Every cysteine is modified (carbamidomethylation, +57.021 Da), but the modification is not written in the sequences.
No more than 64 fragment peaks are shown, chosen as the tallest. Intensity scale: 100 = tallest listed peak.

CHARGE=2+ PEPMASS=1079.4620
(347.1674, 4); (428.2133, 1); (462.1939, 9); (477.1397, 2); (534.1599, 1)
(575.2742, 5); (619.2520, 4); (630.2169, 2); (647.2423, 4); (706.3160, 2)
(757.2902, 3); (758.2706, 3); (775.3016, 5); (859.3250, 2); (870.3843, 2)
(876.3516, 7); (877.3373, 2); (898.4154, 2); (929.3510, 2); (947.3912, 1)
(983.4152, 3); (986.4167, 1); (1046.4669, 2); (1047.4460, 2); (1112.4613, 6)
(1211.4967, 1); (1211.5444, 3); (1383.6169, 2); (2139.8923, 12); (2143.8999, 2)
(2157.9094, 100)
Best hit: SDCNGLQTAVENYMLDN[+0.9840]GR (highly likely)
PTMs: deamidation on N17
Elemental formula: C86H136N26O35S2
Precursor error: -0.4 ppm
Intensity explained: 87%
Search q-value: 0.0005
Measured neutral mass: 2156.909 Da
Order not fixed by the main ion series: S1-C3, N12-Y13, N17-R19
Peaks accounted for: 347.1674 = y3 +N[+0.9840]GR | 462.1939 = y4 +D | 575.2742 = y5 +L | 706.3160 = y6 +M | 983.4152 = y8 +NY | 1112.4613 = y9 +E | 1211.5444 = y10 +V | 1383.6169 = y12 +TA | 898.4154 = y16²⁺ | 477.1397 = b4 | 534.1599 = b5 +G | 647.2423 = b6 +L | 775.3016 = b7 +Q | 876.3516 = b8 +T | 947.3912 = b9 +A | 1046.4669 = b10 +V | 630.2169 = b6-NH3 | 757.2902 = b7-H2O | 758.2706 = b7-NH3 | 859.3250 = b8-NH3 | 619.2520 = a6 | 2157.9094 = p

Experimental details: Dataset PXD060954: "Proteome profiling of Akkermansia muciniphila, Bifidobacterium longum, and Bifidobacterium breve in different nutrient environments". Species: Akkermansia muciniphila ATCC BAA-835. Recorded for this sample: strain: ATCC BAA-835; treatment: monoculture; medium: BHI base medium; material: cell pellet; time: 24 h. The digestion used trypsin. Note that the instrument was timsTOF Pro.